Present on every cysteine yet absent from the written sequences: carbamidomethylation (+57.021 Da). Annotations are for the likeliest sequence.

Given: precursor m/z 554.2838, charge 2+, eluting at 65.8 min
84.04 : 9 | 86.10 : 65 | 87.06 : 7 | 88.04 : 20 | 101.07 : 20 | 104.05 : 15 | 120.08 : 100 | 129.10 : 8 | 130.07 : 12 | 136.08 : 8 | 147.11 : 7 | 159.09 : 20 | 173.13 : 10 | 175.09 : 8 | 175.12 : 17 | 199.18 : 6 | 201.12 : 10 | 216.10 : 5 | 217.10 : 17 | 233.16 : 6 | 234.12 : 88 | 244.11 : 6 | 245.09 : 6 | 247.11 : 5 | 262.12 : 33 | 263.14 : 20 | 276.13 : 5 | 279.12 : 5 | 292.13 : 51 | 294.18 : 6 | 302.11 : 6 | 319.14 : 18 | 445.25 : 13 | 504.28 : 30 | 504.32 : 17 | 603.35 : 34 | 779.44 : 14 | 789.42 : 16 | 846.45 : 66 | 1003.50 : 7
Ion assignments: y1+ +R (175.12), y4+ +SLE (504.28), y5+ +V (603.35), y6+ +W (789.42), y7+ +G (846.45), b2+ +NF (262.12), b3+ +G (319.14), b2-H2O+ (244.11), b2-NH3+ (245.09), b3-NH3+ (302.11), a1+ (87.06), a2+ (234.12), int. SL-CO (173.13), int. SL (201.12), Imm-E-H2O (84.04), Imm-L/I (86.10), Imm-F (120.08), Imm-W (159.09)
Likeliest peptide: NFGWVSLER
Confidence: 99%
Species: Porites lobata | Measured neutral mass: 1106.553 Da | Order taken from the database: N1-F2, S6-E8

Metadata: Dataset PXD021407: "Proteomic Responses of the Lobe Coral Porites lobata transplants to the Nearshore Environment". In terms of species, the sample is from Porites lobata. Sample details: material: coral fragment; extract: host S9 post-mitochondrial protein fraction, tryptic digest. Protease used: trypsin. Fragmentation was carried out by HCD, with Q Exactive as the instrument.